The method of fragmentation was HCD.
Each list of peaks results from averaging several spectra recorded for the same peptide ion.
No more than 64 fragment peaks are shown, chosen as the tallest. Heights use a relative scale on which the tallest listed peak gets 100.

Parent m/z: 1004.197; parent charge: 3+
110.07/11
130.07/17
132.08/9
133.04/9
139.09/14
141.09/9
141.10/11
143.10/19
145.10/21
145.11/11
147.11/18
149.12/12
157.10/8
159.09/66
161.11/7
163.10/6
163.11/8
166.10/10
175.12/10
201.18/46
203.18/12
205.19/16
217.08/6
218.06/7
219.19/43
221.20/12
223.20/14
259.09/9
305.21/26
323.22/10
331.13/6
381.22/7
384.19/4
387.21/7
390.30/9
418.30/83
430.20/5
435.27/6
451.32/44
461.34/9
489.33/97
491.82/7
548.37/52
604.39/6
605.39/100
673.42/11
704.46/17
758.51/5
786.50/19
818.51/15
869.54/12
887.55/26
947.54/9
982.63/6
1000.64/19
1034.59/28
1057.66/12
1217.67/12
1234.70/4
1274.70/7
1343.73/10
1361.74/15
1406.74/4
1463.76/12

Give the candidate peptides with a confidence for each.
(itraq8)-LAPSLTLGC(cam)GSWGGN(deam)SISENVGPK(itraq8) (99%)

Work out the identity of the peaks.
y(1) = 451.32, y(2) = 548.37, y(3) = 605.39, y(4) = 704.46, y(5) = 818.51, y(6) = 947.54, y(7) = 1034.59, y(9) = 1234.70, y(11) = 1406.74, y(12) = 1463.76, b(1) = 418.30, b(2) = 489.33, b(4) = 673.42, b(5) = 786.50, b(6) = 887.55, b(7) = 1000.64, b(8) = 1057.66, b(9) = 1217.67, b(10) = 1274.70, b(11) = 1361.74, b(6)-18 = 869.54, b(7)-18 = 982.63, b(11)-18 = 1343.73, a(1) = 390.30, a(2) = 461.34, a(5) = 758.51, int(VG) = 157.10, int(SE) = 217.08, int(GC(cam)) = 218.06, int(SEN) = 331.13, int(SENV) = 430.20, Imm-C(cam) = 133.04, Imm-W = 159.09, cleaved tag = 305.21

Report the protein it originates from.
Bifunctional aldehyde-alcohol dehydrogenase AdhE (adhE, P0A9Q7), residues 413 to 436.

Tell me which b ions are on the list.
b1, b2, b4, b5, b6, b7, b8, b9, b10 and b11.

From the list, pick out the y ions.
y1, y2, y3, y4, y5, y6, y7, y9, y11 and y12.